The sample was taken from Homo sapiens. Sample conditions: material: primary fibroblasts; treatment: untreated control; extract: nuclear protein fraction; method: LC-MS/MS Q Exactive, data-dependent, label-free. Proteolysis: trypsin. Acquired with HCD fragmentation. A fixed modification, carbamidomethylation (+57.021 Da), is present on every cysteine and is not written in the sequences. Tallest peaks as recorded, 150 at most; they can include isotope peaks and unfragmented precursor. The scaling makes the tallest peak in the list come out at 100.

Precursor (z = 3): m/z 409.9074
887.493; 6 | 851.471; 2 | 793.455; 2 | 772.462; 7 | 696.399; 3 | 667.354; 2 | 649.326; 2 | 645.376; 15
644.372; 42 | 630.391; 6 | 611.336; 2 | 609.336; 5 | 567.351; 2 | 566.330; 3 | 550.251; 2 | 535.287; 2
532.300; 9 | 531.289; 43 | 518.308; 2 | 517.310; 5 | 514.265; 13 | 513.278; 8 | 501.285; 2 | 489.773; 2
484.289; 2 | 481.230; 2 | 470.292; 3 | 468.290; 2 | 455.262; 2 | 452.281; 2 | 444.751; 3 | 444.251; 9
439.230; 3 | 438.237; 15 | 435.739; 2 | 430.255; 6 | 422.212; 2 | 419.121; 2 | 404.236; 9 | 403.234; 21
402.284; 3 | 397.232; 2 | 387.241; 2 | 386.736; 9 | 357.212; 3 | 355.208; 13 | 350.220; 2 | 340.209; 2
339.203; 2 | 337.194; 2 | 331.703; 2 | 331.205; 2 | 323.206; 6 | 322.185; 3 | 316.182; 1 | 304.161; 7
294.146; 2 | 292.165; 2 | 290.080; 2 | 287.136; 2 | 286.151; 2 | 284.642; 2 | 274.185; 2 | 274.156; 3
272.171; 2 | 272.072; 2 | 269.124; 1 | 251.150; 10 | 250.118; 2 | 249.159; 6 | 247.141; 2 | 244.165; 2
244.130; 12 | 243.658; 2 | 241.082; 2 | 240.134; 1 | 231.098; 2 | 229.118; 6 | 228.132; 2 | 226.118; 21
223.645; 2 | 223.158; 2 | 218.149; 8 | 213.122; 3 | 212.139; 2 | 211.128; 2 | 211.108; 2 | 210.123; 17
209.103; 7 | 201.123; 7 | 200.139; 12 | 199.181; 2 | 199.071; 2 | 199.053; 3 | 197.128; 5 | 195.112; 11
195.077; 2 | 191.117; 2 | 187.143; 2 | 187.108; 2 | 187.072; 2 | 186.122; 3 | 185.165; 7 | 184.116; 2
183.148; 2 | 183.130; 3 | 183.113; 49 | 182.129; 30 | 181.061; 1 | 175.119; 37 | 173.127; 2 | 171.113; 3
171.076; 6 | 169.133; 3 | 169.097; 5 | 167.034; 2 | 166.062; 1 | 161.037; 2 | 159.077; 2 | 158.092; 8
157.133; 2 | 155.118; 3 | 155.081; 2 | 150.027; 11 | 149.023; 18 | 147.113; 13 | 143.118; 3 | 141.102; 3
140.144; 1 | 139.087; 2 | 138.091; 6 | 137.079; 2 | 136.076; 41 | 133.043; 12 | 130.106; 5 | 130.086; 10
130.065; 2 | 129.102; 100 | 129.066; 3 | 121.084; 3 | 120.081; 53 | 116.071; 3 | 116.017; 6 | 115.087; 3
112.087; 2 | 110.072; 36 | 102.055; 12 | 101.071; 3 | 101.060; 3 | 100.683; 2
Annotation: 175.119: y1 +R; 304.161: y2 +E; 403.234: y3 +V; 531.289: y4 +Q; 644.372: y5 +L; 772.462: y6 +K; 386.736: y6(2+); 887.493: y7 +D; 444.251: y7(2+); 228.132: b2 +QV; 158.092: y1-NH3; 286.151: y2-H2O; 287.136: y2-NH3; 513.278: y4-H2O; 514.265: y4-NH3; 435.739: y7-NH3(2+); 210.123: b2-H2O; 211.108: b2-NH3; 323.206: b3-H2O; 438.237: b4-H2O; 566.330: b5-H2O; 340.209: b6-H2O(2+); 101.071: a1; 200.139: a2; 357.212: int. LDK; 102.055: E immonium; 112.087: R-NH3 immonium; 211.128: b2-H2O 13C; 387.241: y6(2+) 13C; 404.236: y3 13C; 444.751: y7(2+) 13C; 645.376: y5 13C
Call: QVLDKLQVER
Assignment confidence: 0.99
Modifications: none | Elemental formula: C53H94N16O17 | Calculated monoisotopic mass: 1226.6983 Da | Error: +1.7 ppm | Share of listed intensity explained: 31% | Bonds covered: 8 of 9 | Protein match: Translation factor GUF1, mitochondrial (GUF1, Q8N442) | Protein positions: 103-112 | Residues the ladder does not order: Q1-V2